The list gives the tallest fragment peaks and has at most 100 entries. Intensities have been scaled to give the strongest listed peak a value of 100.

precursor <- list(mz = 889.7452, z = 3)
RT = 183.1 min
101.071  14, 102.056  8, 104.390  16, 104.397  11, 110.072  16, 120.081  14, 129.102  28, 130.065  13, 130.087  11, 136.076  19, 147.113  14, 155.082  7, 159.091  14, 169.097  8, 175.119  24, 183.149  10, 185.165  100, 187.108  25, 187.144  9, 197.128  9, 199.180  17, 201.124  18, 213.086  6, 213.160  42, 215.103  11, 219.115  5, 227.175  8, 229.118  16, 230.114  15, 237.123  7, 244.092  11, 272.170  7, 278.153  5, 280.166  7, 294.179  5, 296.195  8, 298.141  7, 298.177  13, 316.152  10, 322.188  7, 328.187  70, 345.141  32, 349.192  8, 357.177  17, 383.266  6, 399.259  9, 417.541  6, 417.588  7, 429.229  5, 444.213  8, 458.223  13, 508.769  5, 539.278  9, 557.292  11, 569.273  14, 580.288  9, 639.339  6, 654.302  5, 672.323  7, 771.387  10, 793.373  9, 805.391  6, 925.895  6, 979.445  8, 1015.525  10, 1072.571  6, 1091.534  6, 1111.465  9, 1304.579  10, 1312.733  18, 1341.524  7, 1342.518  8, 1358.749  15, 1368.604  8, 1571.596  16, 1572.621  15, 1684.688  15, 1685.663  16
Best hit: LVDVTQDLVITEDDC[Carbamidomethyl]GTSHGYAMK
Estimated confidence: 0.99
Modifications: carbamidomethylation on C15
Molecular formula: C112H179N29O42S2
Precursor error: -2.5 ppm
Share of listed intensity explained: 49%
Backbone bonds with an ion: 12 of 23
Fragment ions: 101.07 imm Q; 102.06 imm E; 110.07 imm H; 129.10 y1-H2O; 130.09 y1-NH3; 136.08 imm Y; 147.11 y1; 185.17 a2; 213.16 b2; 278.15 y2; 298.14 int. DVT-H2O; 316.15 int. DVT; 328.19 b3; 345.14 int. TQD; 349.19 y3; 357.18 int. QDL; 458.22 int. TQDL; 569.27 y5; 639.34 b6-NH3; 771.39 b7; 793.37 y7; 1111.47 y10; 1341.52 y12; 1342.52 y12 isotope; 1571.60 y14; 1684.69 y15

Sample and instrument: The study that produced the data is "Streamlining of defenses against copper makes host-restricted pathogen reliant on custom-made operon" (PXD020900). The sample material stems from Bordetella bronchiseptica. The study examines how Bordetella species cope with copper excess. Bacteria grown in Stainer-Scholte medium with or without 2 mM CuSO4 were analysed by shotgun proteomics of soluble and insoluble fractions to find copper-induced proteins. Experimental condition: material: cells; medium: Stainer-Scholte medium. The proteins underwent trypsin digestion. Instrument | Q Exactive.